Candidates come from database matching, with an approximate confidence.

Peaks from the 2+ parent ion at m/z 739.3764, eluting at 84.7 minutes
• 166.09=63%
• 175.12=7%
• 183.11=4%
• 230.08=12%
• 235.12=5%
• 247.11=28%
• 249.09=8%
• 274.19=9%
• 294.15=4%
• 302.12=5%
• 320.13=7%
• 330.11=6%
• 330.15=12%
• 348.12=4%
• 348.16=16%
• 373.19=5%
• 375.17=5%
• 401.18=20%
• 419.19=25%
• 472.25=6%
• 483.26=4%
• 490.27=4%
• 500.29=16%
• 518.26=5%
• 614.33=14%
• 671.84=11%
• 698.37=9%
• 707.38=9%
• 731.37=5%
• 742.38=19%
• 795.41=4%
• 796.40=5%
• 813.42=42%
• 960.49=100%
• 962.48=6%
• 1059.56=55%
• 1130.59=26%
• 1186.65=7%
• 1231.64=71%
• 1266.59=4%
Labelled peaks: 175.12 -> y1 +R, 274.19 -> y2 +V, 500.29 -> y4 +PE, 614.33 -> y5 +N, 742.38 -> y6 +Q, 813.42 -> y7 +A, 960.49 -> y8 +F, 1059.56 -> y9 +V, 1130.59 -> y10 +A, 1231.64 -> y11 +T, 247.11 -> b2 +VM[+15.9949], 348.16 -> b3 +T, 419.19 -> b4 +A, 518.26 -> b5 +V, 483.26 -> y4-NH3, 795.41 -> y7-H2O, 183.11 -> b2-CH4SO, 330.15 -> b3-H2O, 401.18 -> b4-H2O, 490.27 -> a5, 707.38 -> p-CH4SO++, 249.09 -> int M[+15.9949]T, 302.12 -> int M[+15.9949]TA-H2O, 320.13 -> int M[+15.9949]TA
What it could be:
#1 VM[+15.9949]TAVFAQNPEVR (99%)
PTMs: oxidation on M2; Formula: C64H104N18O20S; Error: -0.8 ppm; Share of listed intensity explained: 76%; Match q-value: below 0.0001; Protein's organism: Aquifex aeolicus; Order not fixed by the main ion series: V1-M2, P10-E11

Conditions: The sample analysed here came from Aquifex aeolicus. Sample details: strain: VF5; material: cells; medium: SME mineral medium with H2/CO2 and thiosulfate; time: late exponential phase; extract: soluble fraction. Cleaved with trypsin. Instrument used: Q Exactive. Fragmentation used: HCD.